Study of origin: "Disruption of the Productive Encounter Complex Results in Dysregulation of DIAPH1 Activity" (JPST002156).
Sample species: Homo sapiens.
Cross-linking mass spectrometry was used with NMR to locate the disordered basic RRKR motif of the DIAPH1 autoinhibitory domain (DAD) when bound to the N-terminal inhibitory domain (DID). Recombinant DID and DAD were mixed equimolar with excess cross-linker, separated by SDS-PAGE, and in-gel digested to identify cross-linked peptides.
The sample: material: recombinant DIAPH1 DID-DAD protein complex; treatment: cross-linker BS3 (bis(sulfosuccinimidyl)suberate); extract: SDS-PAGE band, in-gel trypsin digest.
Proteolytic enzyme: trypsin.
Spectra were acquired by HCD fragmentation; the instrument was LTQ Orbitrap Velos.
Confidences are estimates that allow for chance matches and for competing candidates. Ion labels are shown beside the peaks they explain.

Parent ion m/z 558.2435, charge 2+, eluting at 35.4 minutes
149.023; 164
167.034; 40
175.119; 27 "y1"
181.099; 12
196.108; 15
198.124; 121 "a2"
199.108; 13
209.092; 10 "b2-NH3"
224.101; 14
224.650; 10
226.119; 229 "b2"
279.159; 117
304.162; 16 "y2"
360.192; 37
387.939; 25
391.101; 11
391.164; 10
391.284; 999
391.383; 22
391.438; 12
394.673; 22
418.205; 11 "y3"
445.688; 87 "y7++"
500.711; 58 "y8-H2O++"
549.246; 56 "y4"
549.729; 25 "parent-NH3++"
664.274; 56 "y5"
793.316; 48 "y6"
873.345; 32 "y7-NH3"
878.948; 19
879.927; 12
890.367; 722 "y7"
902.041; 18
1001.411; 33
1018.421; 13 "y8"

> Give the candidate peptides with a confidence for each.
PQPEDMNER, probability 99%

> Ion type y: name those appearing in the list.
y1, y2, y3, y4, y5, y6, y7 and y8.